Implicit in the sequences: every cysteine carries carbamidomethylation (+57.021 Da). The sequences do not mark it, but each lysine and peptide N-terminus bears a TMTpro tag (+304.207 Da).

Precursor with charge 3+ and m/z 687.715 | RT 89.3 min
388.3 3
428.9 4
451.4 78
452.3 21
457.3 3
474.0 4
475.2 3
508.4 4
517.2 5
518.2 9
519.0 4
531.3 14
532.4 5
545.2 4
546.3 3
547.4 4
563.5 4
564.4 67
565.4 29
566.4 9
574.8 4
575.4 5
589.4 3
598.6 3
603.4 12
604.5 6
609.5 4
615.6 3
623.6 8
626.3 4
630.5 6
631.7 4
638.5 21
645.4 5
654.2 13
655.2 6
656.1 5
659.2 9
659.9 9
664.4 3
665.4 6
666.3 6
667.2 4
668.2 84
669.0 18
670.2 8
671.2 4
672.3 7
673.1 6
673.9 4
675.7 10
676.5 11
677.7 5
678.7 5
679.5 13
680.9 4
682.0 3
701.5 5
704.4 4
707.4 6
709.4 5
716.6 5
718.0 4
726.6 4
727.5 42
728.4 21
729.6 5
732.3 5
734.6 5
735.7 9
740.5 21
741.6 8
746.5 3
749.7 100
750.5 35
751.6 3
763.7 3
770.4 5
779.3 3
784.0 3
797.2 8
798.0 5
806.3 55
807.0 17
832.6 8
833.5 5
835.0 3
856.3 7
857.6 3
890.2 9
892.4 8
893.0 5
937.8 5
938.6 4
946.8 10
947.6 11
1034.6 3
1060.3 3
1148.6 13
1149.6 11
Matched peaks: 451.4 (y1), 452.3 (y1 iso1), 564.4 (y2), 565.4 (y2 iso1), 603.4 (b3), 604.5 (b3 iso1), 668.2 (b9++), 676.5 (a4), 679.5 (y8++), 727.5 (y3), 728.4 (y3 iso1), 740.5 (b10-H2O++), 749.7 (b10++), 806.3 (b11++), 832.6 (b5), 833.5 (b5 iso1), 1148.6 (b8), 1149.6 (b8 iso1)
Peptide: GLQTQNSDWYLK
Probability: 99%
Alternative assignments: none
Modified residues: only the fixed ones
Elemental formula: C81[13C]14H147N19[15N]4O27
Backbone bonds with an ion: 7 of 11
Protein: IQ motif containing GTPase activating protein 1 (Iqgap1, A0A8I6AJK7)
Location: 456-467
Precursor neutral mass: 2060.123 Da
Residues the ladder does not order: G1-Q3, N6-D8

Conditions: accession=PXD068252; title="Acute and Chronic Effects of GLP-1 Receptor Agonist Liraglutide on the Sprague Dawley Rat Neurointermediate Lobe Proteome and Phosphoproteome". Sample origin: Rattus norvegicus. Study of how the GLP-1 receptor agonist liraglutide changes the proteome and phosphoproteome of the rat neurointermediate lobe of the pituitary. Male and female rats received liraglutide or saline vehicle, either once (4 h) or daily for 14 days. Samples were TMT-labelled, pooled and fractionated. Conditions of this sample: material: neurointermediate lobe of pituitary; strain: Sprague Dawley; fraction: 12. Protein cleavage by trypsin. Acquisition: CID on Orbitrap Fusion Lumos. Fragments were measured at unit resolution, so match them within 0.5 m/z.